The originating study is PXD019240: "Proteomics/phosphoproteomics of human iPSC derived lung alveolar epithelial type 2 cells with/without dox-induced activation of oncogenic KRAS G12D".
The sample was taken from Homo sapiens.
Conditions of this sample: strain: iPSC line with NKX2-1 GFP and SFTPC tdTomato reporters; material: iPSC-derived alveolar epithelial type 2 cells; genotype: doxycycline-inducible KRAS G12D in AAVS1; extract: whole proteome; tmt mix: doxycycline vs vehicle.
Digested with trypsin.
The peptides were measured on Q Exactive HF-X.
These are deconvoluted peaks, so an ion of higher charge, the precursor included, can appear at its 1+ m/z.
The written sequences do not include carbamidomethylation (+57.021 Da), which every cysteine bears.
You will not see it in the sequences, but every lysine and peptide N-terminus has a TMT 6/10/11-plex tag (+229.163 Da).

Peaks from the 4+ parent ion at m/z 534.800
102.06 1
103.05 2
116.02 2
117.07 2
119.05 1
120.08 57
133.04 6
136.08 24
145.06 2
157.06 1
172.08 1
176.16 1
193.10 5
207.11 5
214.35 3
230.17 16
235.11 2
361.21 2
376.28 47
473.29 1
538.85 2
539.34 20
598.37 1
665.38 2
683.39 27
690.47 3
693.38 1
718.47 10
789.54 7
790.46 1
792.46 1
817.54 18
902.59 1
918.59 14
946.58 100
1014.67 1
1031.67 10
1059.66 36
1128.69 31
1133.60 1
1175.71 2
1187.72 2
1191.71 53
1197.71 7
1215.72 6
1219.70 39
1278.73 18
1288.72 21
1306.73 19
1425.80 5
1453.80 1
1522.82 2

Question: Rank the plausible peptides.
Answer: MKVELCSFSGYK - high

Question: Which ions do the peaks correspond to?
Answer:
102.06 immonium E
117.07 int. SG-CO
120.08 immonium F
133.04 immonium C(cam)
136.08 immonium Y
145.06 int. SG
207.11 int. SF-CO
230.17 whole tag
235.11 int. SF
361.21 b1
376.28 y1
539.34 y2
665.38 y4-H2O
683.39 y4
690.47 a2
718.47 b2
789.54 a3
817.54 b3
918.59 a4
946.58 b4
1031.67 a5
1059.66 b5
1191.71 a6
1219.70 b6
1278.73 a7
1288.72 b7-H2O
1306.73 b7
1425.80 a8
1453.80 b8
1522.82 b9-H2O

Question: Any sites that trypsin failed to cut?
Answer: The count is 1, after K2.